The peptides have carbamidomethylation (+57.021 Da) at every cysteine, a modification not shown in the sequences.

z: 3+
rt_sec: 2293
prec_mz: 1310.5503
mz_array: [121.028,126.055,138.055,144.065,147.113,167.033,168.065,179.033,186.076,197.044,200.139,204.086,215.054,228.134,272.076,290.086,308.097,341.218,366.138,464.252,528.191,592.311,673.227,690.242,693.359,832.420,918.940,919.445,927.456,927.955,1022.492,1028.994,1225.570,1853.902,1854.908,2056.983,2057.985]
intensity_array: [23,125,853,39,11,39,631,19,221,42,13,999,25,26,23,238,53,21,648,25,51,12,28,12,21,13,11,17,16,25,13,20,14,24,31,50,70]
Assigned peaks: 138.06 = oxonium HexNAc fragment; 144.07 = oxonium HexNAc fragment; 147.11 = y1; 168.07 = oxonium HexNAc-2H2O; 186.08 = oxonium HexNAc-H2O; 200.14 = a2; 204.09 = oxonium HexNAc; 228.13 = b2; 290.09 = oxonium NeuGc-H2O; 308.10 = oxonium NeuGc; 341.22 = b3; 366.14 = oxonium HexHexNAc; 464.25 = y4; 528.19 = oxonium Hex2HexNAc; 592.31 = y5; 693.36 = y6; 832.42 = b7; 919.45 = b8; 927.46 = Y0 2+; 927.96 = Y0 2+ M+1; 1022.49 = y9; 1028.99 = Y1 2+; 1853.90 = Y0; 1854.91 = Y0 M+1; 2056.98 = Y1; 2057.99 = Y1 M+1
Putative peptide: NLINDYVSN[+2074.7094]QTQGM[+15.9949]IK with an M+1 precursor
Conf.: good, 90%
Monoisotopic mass: 3927.6084 Da
Share of listed intensity explained: 92%
Bonds covered: 8 of 15
From protein: Serine protease inhibitor A3K (Serpina3k, P07759)
Location: 177-192

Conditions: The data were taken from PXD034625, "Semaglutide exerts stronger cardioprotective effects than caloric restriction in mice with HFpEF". The sample was prepared from Mus musculus. Aged female mice were fed a high-fat diet with angiotensin II infusion to model HFpEF, then treated with semaglutide, vehicle or pair feeding, and compared with chow controls. Left ventricle and plasma proteomes were measured. Sample conditions: material: blood plasma. Proteins were cut into peptides with trypsin. Fragmented using HCD.